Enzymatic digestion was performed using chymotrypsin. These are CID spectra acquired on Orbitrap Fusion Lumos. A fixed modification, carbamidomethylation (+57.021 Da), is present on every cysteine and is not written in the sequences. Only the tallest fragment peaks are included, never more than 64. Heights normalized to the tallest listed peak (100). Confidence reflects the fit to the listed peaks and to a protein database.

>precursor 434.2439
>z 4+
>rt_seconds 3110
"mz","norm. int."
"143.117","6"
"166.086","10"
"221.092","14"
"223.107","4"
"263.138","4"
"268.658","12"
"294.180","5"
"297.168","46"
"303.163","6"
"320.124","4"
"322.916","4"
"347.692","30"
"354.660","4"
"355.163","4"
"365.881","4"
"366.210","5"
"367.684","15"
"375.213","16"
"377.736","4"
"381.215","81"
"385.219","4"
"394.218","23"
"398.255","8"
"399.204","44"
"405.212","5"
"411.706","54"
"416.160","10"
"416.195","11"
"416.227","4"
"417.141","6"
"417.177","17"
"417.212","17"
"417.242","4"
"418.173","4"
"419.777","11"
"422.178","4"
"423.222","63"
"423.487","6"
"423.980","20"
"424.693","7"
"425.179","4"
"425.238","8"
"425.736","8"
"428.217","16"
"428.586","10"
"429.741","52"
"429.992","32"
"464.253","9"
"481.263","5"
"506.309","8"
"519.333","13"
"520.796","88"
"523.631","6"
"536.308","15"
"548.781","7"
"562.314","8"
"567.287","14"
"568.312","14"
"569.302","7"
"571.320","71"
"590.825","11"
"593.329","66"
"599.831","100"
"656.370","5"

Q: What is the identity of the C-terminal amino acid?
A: Phenylalanine, written F.

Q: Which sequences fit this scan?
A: LRDGSRLEITGIEKF
Estimated confidence: confident

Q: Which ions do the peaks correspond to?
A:
b11++: 599.831
b9++: 520.796
b10+++: 381.215
b10++: 571.320
y5: 593.329
y3: 423.222
p-H2O++++: 429.741
y5++: 297.168
p-H2O++++ iso1: 429.992
y6++: 347.692
y4: 536.308
y4++: 268.658
b11-H2O++: 590.825
y1: 166.086
b8++: 464.253
b10-H2O++: 562.314
b14+++: 523.631
y3-H2O: 405.212
y2: 294.180
b12++: 656.370
b3: 385.219

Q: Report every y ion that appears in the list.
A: y1, y2, y3, y4, y5 and y6.

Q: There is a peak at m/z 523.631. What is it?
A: m/z 523.631 is identified as b14+++, representing the first 14 residues (LRDGSRLEITGIEK), charge 3+.